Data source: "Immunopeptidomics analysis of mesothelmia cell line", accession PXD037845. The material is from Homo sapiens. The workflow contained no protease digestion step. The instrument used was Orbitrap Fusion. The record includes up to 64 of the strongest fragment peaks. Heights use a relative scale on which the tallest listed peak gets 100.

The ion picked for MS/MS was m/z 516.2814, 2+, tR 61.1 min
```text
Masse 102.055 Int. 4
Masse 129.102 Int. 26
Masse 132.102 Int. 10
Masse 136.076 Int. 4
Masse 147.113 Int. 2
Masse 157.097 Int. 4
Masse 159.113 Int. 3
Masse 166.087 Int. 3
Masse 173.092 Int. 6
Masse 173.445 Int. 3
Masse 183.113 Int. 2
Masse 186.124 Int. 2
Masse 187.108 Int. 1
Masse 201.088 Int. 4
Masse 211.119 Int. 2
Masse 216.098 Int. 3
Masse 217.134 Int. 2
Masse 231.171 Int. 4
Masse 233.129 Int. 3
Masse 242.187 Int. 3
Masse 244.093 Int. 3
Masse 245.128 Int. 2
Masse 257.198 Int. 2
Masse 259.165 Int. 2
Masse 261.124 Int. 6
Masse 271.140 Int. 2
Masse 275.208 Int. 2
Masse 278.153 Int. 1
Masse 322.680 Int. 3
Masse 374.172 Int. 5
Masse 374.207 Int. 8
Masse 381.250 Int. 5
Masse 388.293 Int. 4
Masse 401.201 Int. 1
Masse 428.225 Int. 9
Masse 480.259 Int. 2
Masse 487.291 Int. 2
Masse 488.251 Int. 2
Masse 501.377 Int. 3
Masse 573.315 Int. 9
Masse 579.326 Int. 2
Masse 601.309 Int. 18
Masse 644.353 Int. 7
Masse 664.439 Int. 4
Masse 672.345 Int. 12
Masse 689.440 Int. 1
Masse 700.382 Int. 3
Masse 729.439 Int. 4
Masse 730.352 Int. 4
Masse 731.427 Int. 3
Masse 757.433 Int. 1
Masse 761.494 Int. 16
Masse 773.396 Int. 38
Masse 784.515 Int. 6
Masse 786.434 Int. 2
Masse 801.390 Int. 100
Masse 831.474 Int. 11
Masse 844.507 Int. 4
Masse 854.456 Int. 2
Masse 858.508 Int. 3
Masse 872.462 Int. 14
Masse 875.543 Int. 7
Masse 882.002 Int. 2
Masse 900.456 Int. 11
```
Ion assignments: 132.10 (y1) | 231.17 (y2) | 831.47 (y7) | 201.09 (b2) | 428.23 (b4) | 672.35 (b6) | 801.39 (b7) | 401.20 (b7^2+) | 900.46 (b8) | 173.09 (a2) | 644.35 (a6) | 773.40 (a7) | 872.46 (a8) | 374.17 (PFE internal) | 102.06 (imm(E))
Peptide matches:
  AEARPFEVL [0.99]
Chemical formula: C47H74N12O14 | Calculated monoisotopic mass: 1030.5447 Da | Share of listed intensity explained: 54% | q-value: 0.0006 | Protein: Leucine-zipper-like transcriptional regulator 1 (LZTR1, Q8N653) | Residues: 516-524 | Taxon: Homo sapiens | Precursor neutral mass: 1030.548 Da | Order not fixed by the main ion series: A1-E2, A3-R4, P5-F6
Looks chimeric with: GVNPYILKK [z=2] - 147.11 (y1) | 157.10 (b2) | 271.14 (b3) | 275.21 (y2) | 388.29 (y3) | 501.38 (y4) | 664.44 (y5) | 761.49 (y6)